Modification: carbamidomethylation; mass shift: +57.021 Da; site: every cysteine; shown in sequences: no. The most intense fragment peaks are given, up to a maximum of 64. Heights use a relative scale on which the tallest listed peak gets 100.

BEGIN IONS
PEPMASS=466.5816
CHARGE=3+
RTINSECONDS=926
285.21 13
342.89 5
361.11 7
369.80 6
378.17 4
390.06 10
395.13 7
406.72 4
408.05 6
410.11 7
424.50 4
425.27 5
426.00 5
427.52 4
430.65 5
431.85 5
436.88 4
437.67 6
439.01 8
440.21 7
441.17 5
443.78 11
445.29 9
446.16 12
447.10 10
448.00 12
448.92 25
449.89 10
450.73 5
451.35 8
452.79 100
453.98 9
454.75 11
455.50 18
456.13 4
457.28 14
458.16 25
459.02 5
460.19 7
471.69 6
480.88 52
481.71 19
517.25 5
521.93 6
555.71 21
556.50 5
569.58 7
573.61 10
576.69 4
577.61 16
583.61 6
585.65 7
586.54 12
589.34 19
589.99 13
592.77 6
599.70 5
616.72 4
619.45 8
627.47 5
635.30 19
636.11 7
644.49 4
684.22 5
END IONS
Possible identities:
- KVQMVKDAHEGR, probability 0.99
PTMs: none
Elemental formula: C58H100N20O18S
Calculated mass: 1396.7245 Da
Backbone bonds with an ion: 3 of 11
Protein: Kelch-like protein 40 (Klhl40, Q9D783)
Residues: 253-264
Observed mass: 1396.723 Da
Stretches of unproven order: V2-K6, D7-H9, E10-R12
Labelled peaks: 361.11 -> y3 | 635.30 -> y11^2+ | 684.22 -> y6

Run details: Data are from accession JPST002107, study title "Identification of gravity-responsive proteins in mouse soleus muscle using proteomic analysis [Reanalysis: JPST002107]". Species: Mus musculus. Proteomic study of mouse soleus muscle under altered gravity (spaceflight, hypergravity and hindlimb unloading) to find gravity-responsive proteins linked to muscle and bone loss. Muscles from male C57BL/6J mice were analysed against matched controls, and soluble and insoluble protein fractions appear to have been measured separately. The proteins were cleaved with trypsin. Instrument: LTQ Orbitrap Elite (fragmentation by CID). MS2 resolution: low (0.5 m/z tolerance).